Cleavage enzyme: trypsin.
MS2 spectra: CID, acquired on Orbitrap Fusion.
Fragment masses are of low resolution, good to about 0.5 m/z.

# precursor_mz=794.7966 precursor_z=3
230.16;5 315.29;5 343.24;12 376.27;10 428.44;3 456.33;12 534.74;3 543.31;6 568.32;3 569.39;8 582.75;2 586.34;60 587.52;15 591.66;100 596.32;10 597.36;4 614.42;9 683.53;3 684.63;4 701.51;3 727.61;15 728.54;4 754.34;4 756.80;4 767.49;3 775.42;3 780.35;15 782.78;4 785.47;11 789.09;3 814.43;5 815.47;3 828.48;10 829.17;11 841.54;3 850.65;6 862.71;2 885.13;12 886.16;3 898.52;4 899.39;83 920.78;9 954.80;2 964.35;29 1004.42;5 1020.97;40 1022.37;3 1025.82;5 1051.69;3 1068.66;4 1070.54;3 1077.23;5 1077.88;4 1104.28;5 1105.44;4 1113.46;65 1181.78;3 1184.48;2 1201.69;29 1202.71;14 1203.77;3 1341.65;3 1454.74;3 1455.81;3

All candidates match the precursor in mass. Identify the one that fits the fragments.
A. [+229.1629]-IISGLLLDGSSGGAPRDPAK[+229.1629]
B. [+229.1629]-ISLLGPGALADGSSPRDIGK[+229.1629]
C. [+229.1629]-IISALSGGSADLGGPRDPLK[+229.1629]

(C)
b and y ions that find a matching peak: 11 for A, 7 for B and 26 for C.

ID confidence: near certain
Fragment matches: 376.27 (y1+); 586.34 (y3+); 701.51 (y4+); 1181.78 (y9+); 591.66 (y9++); 684.63 (y11++); 1454.74 (y12+); 828.48 (y15++); 885.13 (y16++); 920.78 (y17++); 964.35 (y18++); 1020.97 (y19++); 343.24 (b1+); 456.33 (b2+); 543.31 (b3+); 614.42 (b4+); 727.61 (b5+); 814.43 (b6+); 1201.69 (b11+); 841.54 (b16++); 899.39 (b17++); 568.32 (y3-H2O+); 569.39 (y3-NH3+); 683.53 (y4-H2O+); 1051.69 (y8-NH3+); 596.32 (b4-H2O+); 315.29 (a1+); 587.52 (y3+ 13C); 597.36 (b4-H2O+ 13C); 728.54 (b5+ 13C); 815.47 (b6+ 13C); 1202.71 (b11+ 13C)